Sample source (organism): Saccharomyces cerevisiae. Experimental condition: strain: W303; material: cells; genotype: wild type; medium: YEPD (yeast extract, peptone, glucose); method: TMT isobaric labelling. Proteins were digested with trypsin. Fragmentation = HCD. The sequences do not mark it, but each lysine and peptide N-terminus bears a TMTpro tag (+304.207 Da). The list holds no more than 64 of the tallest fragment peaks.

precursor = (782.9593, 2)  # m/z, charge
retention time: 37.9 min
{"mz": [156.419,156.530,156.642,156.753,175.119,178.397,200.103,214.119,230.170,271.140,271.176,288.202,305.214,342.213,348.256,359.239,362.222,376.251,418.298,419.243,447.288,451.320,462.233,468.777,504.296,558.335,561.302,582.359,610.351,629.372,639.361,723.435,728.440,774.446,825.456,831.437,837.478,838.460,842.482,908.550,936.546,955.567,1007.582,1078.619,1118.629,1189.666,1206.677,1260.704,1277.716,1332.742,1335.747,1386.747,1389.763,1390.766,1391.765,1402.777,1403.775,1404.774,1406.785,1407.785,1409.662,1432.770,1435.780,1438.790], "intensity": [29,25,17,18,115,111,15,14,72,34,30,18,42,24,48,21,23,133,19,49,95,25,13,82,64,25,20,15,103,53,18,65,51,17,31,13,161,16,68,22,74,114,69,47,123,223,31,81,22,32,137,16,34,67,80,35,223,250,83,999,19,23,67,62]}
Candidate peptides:
1. AAYLNVAAQAIR (firm)
Modified residues: only the fixed ones | Monoisotopic mass: 1563.9058 Da | Mass error: -1.1 ppm | Explained intensity: 40% | Bonds covered: 11 of 11 | Protein match: ATP synthase subunit epsilon, mitochondrial (ATP15, P21306) | Residues: 12-23 | Protein's organism: Saccharomyces cerevisiae | Neutral mass: 1563.904 Da | Order taken from the database: none
What each peak is:
- y11, 1189.666
- b5, 837.478
- b1, 376.251
- y10, 1118.629
- y1, 175.119
- y9, 955.567
- b3, 610.351
- b2, 447.288
- b6, 936.546
- b7, 1007.582
- y8, 842.482
- b4, 723.435
- y6, 629.372
- y7, 728.440
- a1, 348.256
- b8, 1078.619
- intact tag, 305.214
- int. AAQ, 271.140
- y8-NH3, 825.456
- b9, 1206.677
- y2-NH3, 271.176
- y5, 558.335
- y3-NH3, 342.213
- b10, 1277.716
- a6, 908.550
- y3, 359.239
- y2, 288.202
- prec-NH3 2+, 774.446
- a3, 582.359
- int. AYLN, 462.233